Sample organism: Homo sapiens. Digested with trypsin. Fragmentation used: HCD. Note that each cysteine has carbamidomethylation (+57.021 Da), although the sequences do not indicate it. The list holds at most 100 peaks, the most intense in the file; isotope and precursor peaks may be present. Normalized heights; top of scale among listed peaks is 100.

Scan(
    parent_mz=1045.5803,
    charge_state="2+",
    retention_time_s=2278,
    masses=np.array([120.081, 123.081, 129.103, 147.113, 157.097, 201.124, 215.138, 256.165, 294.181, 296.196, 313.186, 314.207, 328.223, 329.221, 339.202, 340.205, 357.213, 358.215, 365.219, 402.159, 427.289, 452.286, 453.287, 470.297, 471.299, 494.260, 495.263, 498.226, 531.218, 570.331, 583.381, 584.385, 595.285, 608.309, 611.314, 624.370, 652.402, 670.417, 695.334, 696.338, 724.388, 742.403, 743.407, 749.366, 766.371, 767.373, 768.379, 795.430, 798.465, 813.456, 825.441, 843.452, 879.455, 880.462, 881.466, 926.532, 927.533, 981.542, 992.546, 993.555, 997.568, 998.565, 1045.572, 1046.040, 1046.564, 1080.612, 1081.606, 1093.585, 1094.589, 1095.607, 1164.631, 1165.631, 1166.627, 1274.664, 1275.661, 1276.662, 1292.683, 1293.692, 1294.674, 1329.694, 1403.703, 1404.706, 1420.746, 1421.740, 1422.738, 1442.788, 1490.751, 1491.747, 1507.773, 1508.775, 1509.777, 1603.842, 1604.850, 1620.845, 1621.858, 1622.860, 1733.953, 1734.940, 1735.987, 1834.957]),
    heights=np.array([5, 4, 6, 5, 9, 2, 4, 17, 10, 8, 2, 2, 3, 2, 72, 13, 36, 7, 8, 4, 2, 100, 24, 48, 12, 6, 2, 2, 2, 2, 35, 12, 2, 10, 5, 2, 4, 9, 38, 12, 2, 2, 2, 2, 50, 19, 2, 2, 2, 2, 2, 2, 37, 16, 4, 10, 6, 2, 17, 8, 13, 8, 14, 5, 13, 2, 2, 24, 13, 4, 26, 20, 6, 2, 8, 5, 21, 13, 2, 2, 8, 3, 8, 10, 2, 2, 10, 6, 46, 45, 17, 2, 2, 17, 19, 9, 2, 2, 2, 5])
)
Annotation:
y1	147.113
y2	294.181
y3	365.219
y4	494.260
y5	608.309
y6	695.334
y7	766.371
y8	879.455
y9	992.546
y10	1093.585
y11	1164.631
y12	1292.683
y13	1420.746
y14	1507.773
y15	1620.845
y16	1733.953
b1	157.097
b2	256.165
b3	357.213
b4	470.297
b5	583.381
b6	670.417
b7	798.465
b8	926.532
b9	997.568
y12-H2O	1274.664
y12-NH3	1275.661
y13-NH3	1403.703
y14-NH3	1490.751
y15-NH3	1603.842
b3-H2O	339.202
b4-H2O	452.286
b6-H2O	652.402
b10-H2O	1080.612
a1	129.103
a3	329.221
precursor++	1045.572
internal-VT	201.124
internal-TL	215.138
internal-VTL-H2O	296.196
internal-VTL	314.207
internal-TLI	328.223
internal-ASNE	402.159
internal-VTLI	427.289
immonium F	120.081
b3-H2O isotope	340.205
b3 isotope	358.215
b4-H2O isotope	453.287
b4 isotope	471.299
y4 isotope	495.263
b5 isotope	584.385
y6 isotope	696.338
y7 isotope	767.373
y7 2nd isotope	768.379
y8 isotope	880.462
y8 2nd isotope	881.466
b8 isotope	927.533
y9 isotope	993.555
b9 isotope	998.565
b10-H2O isotope	1081.606
y10 isotope	1094.589
y11 isotope	1165.631
y11 2nd isotope	1166.627
y12-NH3 isotope	1276.662
y12 isotope	1293.692
y13-NH3 isotope	1404.706
y13 isotope	1421.740
y13 2nd isotope	1422.738
y14-NH3 isotope	1491.747
y14 isotope	1508.775
y14 2nd isotope	1509.777
y15-NH3 isotope	1604.850
y15 isotope	1621.858
y15 2nd isotope	1622.860
Rank 1: [Carbamyl]-LVTLISQQATLLASNEAFK [0.99]
PTMs: carbamylation on the N-terminus
Monoisotopic mass: 2089.1419 Da
Precursor mass error: +2.0 ppm
Protein match: B-cell receptor-associated protein 31 (BCAP31, P51572)
Species: Homo sapiens